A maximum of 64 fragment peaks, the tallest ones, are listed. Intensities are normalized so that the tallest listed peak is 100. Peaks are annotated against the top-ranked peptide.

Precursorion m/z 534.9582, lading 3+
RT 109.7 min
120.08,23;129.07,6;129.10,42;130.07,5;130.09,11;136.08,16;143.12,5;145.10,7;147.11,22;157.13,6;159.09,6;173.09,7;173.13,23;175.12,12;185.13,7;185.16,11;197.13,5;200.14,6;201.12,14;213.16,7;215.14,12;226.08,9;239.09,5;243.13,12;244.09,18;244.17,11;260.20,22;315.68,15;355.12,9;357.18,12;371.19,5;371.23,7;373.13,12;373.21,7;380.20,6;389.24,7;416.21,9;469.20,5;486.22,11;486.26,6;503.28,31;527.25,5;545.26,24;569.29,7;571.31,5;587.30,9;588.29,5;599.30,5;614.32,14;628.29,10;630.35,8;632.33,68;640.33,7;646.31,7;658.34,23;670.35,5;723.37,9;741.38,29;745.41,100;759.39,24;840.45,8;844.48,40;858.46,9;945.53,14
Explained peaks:
* 147.11 = y1 +K
* 260.20 = y2 +L
* 389.24 = y3 +E
* 503.28 = y4 +N
* 632.33 = y5 +E
* 745.41 = y6 +L
* 373.21 = y6^2
* 844.48 = y7 +V
* 945.53 = y8 +T
* 173.09 = b2 +AT
* 416.21 = b4 +KD
* 545.26 = b5 +E
* 658.34 = b6 +I
* 759.39 = b7 +T
* 380.20 = b7^2
* 858.46 = b8 +V
* 129.10 = y1-H2O
* 130.09 = y1-NH3
* 371.23 = y3-H2O
* 614.32 = y5-H2O
* 527.25 = b5-H2O
* 640.33 = b6-H2O
* 741.38 = b7-H2O
* 371.19 = b7-H2O^2
* 840.45 = b8-H2O
* 599.30 = b11-NH3^2
* 145.10 = a2
* 630.35 = a6
* 173.13 = int TV-CO
* 185.16 = int VL-CO
* 197.13 = int IT-H2O
* 201.12 = int TV
* 213.16 = int VL
* 215.14 = int IT
* 226.08 = int EN-H2O
* 243.13 = int EI
* 244.09 = int EN
* 355.12 = int ENE-H2O
* 357.18 = int LEN
* 373.13 = int ENE
* 486.22 = int LENE
Top hit: ATKDEITVLENELK (prob. 99%)
Formula: C69H119N17O26 | Monoisotopic mass: 1601.8512 Da | Explained intensity: 79% | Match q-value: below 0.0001 | Precursor neutral mass: 1601.853 Da | Order not fixed by the main ion series: A1-T2, K3-D4

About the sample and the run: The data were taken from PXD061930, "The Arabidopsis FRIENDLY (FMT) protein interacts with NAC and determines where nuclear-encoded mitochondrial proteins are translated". Material from Arabidopsis thaliana was analysed. The sample: material: seedlings; time: 8 days growth, 6 h biotin labelling; medium: liquid medium; extract: streptavidin-purified biotinylated proteins, on-bead trypsin digest. Enzyme: trypsin. The instrument in this experiment was Q Exactive Plus.